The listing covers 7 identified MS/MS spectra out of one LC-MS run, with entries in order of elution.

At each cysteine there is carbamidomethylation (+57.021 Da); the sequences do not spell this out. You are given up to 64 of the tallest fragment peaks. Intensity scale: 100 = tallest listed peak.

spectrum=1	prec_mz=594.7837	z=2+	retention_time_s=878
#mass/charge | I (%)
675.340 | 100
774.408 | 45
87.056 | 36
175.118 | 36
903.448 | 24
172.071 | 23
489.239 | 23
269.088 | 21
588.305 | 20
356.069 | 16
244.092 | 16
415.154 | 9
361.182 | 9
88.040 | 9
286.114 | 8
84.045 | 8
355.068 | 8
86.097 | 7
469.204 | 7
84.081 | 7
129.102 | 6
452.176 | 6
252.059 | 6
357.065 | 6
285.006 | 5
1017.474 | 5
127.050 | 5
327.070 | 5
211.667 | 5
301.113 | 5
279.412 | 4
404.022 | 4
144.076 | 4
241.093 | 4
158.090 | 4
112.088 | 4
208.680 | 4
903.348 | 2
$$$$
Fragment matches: 175.118 y1, 361.182 y3, 489.239 y4, 588.305 y5, 675.340 y6, 774.408 y7, 903.448 y8, 172.071 b2, 286.114 b3, 415.154 b4, 158.090 y1-NH3, 269.088 b3-NH3, 87.056 a1, 144.076 a2, 244.092 internal NE, 301.113 internal GNE, 84.045 imm(E-H2O), 88.040 imm(D), 112.088 imm(R-NH3)
What it could be:
- NGNEVSVQADR: 99%
Calculated monoisotopic mass: 1187.5531 Da
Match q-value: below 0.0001
Organism: Phaeodactylum tricornutum
Neutral mass: 1187.553 Da

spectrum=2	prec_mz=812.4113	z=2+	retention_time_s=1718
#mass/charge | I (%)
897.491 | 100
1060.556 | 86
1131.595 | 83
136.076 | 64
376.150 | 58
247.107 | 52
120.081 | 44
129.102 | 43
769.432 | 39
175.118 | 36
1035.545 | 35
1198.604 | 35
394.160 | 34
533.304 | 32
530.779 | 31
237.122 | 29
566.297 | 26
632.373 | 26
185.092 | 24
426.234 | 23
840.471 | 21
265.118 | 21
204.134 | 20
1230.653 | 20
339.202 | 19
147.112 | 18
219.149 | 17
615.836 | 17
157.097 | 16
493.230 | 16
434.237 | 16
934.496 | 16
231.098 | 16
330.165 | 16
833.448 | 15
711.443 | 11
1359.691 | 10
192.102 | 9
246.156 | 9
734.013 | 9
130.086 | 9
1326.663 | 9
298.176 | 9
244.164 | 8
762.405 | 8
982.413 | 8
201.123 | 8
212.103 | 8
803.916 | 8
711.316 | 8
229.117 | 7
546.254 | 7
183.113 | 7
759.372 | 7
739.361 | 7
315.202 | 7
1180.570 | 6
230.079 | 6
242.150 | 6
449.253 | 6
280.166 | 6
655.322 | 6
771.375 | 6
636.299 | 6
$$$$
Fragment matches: 175.118 y1, 246.156 y2, 434.237 y4, 533.304 y5, 632.373 y6, 769.432 y7, 840.471 y8, 897.491 y9, 449.253 y9 2+, 1060.556 y10, 530.779 y10 2+, 1131.595 y11, 566.297 y11 2+, 1230.653 y12, 615.836 y12 2+, 1359.691 y13, 265.118 b2, 394.160 b3, 493.230 b4, 546.254 b10 2+, 247.107 b2-H2O, 376.150 b3-H2O, 237.122 a2, 201.123 internal EV-CO, 229.117 internal EV, 231.098 internal TE, 330.165 internal TEV, 136.076 imm(Y)
What it could be:
- YTEVAYGAHVVSTAR: 99%
Calculated monoisotopic mass: 1622.8053 Da
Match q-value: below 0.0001
Organism: Phaeodactylum tricornutum
Neutral mass: 1622.808 Da

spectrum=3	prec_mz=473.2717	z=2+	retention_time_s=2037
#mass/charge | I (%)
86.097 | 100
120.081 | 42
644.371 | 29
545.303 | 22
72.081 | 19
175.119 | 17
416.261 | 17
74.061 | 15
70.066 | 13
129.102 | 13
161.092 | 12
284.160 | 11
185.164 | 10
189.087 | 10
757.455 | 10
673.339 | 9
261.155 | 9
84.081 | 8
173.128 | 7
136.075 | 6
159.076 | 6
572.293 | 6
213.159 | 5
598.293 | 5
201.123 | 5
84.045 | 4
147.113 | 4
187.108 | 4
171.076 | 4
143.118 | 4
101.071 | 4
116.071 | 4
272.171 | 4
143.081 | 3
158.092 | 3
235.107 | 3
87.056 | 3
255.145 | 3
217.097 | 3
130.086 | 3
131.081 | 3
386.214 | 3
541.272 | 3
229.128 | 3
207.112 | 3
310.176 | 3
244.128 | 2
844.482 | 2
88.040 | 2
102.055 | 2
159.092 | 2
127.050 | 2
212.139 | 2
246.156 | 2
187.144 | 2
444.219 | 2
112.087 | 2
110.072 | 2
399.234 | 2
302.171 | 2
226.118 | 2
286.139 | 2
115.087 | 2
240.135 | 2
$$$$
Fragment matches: 175.119 y1, 246.156 y2, 416.261 y4, 545.303 y5, 644.371 y6, 757.455 y7, 844.482 y8, 189.087 b2, 302.171 b3, 158.092 y1-NH3, 229.128 y2-NH3, 399.234 y4-NH3, 171.076 b2-H2O, 284.160 b3-H2O, 74.061 a1, 161.092 a2, 173.128 internal SI-CO, 185.164 internal IV-CO, 201.123 internal SI, 213.159 internal IV, 286.139 internal VEG, 72.081 imm(V), 84.045 imm(E-H2O), 86.097 imm(L/I), 102.055 imm(E), 112.087 imm(R-NH3)
What it could be:
- TSIVEGLAR: 99%
Calculated monoisotopic mass: 944.5291 Da
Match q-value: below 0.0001
Organism: Phaeodactylum tricornutum
Neutral mass: 944.529 Da

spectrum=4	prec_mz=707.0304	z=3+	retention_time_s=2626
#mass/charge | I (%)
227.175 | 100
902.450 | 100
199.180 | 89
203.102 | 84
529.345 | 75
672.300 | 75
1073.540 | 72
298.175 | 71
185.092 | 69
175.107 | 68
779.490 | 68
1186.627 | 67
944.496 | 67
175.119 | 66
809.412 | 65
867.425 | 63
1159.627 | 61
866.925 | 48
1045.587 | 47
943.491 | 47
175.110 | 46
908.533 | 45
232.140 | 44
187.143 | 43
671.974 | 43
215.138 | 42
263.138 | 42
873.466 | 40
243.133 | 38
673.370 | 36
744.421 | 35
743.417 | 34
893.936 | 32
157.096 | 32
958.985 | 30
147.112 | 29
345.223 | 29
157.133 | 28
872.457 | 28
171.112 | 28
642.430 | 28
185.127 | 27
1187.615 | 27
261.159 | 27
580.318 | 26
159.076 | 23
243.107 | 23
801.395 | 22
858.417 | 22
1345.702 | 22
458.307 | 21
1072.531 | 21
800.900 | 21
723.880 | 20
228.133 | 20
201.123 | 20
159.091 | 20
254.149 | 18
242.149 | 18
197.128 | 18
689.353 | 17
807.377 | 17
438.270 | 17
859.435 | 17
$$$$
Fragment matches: 175.119 y1, 232.140 y2, 345.223 y3, 458.307 y4, 529.345 y5, 642.430 y6, 779.490 y7, 908.533 y8, 1045.587 y9, 1159.627 y10, 580.318 y10 2+, 1345.702 y11, 723.880 y12 2+, 809.412 y14 2+, 866.925 y15 2+, 902.450 y16 2+, 958.985 y17 2+, 203.102 b2, 800.900 y14-NH3 2+, 858.417 y15-NH3 2+, 893.936 y16-NH3 2+, 185.092 b2-H2O, 298.175 b3-H2O, 175.107 a2, 157.133 internal IA-CO, 171.112 internal LG, 185.127 internal IA, 187.143 internal TI-CO, 197.128 internal TI-H2O, 215.138 internal TI, 159.091 imm(W), 801.395 y14-NH3 2+ iso1, 867.425 y15 2+ iso1
What it could be:
- TTIADGNTWNHEHIALLGR: 99%
Calculated monoisotopic mass: 2118.0606 Da
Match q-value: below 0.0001
Organism: Phaeodactylum tricornutum
Neutral mass: 2118.069 Da
Probably mixed in: ILLEAEANAQAIR [z=2] - 227.175 b2, 743.417 y7, 872.457 y8, 943.491 y9, 1072.531 y10

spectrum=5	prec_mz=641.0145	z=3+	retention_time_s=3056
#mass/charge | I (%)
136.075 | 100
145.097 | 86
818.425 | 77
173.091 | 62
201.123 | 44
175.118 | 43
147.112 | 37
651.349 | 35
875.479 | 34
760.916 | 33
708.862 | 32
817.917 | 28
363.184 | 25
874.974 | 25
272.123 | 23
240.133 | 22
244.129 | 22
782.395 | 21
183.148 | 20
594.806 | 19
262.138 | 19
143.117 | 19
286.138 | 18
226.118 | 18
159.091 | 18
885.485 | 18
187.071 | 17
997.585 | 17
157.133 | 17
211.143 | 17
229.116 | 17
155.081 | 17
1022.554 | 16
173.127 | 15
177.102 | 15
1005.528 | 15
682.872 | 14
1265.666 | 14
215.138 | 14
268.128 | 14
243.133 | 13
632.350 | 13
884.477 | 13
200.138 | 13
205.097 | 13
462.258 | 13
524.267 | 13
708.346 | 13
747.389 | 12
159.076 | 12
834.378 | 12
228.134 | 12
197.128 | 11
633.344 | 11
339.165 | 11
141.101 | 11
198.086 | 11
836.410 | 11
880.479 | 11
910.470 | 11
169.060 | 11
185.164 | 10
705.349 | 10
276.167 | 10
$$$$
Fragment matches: 147.112 y1, 262.138 y2, 363.184 y3, 462.258 y4, 632.350 y6, 747.389 y7, 875.479 y8, 1022.554 y9, 1265.666 y11, 633.344 y11 2+, 682.872 y12 2+, 760.916 y14 2+, 818.425 y15 2+, 874.974 y16 2+, 173.091 b2, 244.129 y2-H2O, 1005.528 y9-NH3, 155.081 b2-H2O, 145.097 a2, 272.123 internal DGV, 286.138 internal IDG
What it could be:
- TAIDGVVDKFKDVAVTDK: 99%
Calculated monoisotopic mass: 1920.0204 Da
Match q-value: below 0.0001
Organism: Phaeodactylum tricornutum
Neutral mass: 1920.022 Da

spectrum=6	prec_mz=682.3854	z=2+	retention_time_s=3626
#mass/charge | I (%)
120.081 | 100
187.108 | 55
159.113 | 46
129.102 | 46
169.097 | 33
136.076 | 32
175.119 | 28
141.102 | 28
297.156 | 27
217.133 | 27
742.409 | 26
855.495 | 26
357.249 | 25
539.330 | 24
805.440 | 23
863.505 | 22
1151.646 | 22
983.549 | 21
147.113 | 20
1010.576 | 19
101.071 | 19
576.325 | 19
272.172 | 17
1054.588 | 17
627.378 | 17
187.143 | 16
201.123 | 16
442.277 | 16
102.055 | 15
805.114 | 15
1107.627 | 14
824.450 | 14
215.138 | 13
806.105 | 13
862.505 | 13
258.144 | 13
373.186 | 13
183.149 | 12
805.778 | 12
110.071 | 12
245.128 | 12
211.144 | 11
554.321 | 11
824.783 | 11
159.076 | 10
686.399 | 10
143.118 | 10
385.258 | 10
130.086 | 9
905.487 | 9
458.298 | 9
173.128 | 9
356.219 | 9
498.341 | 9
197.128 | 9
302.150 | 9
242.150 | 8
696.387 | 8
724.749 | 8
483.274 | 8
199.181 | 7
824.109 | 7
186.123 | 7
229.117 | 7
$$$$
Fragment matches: 147.113 y1, 357.249 y3, 458.298 y4, 862.505 y8, 187.108 b2, 258.144 b3, 129.102 y1-H2O, 130.086 y1-NH3, 169.097 b2-H2O, 159.113 a2, 242.150 internal GAL, 302.150 internal PFG, 373.186 internal APFG, 120.081 imm(F), 136.076 imm(Y)
What it could be:
- SVAPFGALYTPLK: 99%
Calculated monoisotopic mass: 1362.7547 Da
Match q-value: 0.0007
Organism: Phaeodactylum tricornutum
Neutral mass: 1362.756 Da

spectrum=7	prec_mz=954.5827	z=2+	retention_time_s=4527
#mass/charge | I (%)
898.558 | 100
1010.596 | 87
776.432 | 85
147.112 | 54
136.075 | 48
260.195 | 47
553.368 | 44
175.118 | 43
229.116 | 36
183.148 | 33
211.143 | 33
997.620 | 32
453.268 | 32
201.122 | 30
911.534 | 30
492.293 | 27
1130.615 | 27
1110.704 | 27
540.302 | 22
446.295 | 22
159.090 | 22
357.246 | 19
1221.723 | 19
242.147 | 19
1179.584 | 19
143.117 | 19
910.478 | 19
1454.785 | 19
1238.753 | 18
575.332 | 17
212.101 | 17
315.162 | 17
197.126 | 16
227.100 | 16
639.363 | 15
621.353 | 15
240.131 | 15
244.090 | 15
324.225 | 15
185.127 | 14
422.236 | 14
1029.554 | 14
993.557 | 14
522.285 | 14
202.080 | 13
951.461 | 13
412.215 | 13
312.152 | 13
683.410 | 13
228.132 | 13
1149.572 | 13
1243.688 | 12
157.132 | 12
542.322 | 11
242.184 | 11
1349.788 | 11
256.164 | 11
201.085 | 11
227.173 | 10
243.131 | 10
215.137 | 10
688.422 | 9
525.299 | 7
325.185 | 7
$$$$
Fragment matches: 147.112 y1, 260.195 y2, 446.295 y4, 575.332 y5, 688.422 y6, 898.558 y8, 997.620 y9, 1110.704 y10, 1238.753 y11, 542.322 b5, 911.534 b8, 1010.596 b9, 242.184 y2-H2O, 1221.723 y11-NH3, 1349.788 y12-NH3, 211.143 b2-NH3, 412.215 b4-NH3, 525.299 b5-NH3, 993.557 b9-NH3, 315.162 internal SNL, 324.225 internal PLL, 453.268 internal PLLE, 540.302 internal PLLES
What it could be:
- KVSNLQQLVPLLESVIK: 99%
Calculated monoisotopic mass: 1907.1455 Da
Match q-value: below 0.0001
Organism: Phaeodactylum tricornutum
Neutral mass: 1907.151 Da

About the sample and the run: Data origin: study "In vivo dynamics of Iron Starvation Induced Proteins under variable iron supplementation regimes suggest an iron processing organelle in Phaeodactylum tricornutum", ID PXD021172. The sample analysed here came from Phaeodactylum tricornutum. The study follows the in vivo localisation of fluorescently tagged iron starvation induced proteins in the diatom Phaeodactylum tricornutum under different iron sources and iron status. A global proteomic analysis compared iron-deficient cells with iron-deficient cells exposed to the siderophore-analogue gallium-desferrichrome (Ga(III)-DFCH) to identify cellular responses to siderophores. Conditions of this sample: material: cells. Proteins were subjected to digestion with trypsin. MS/MS acquired on Q Exactive Plus.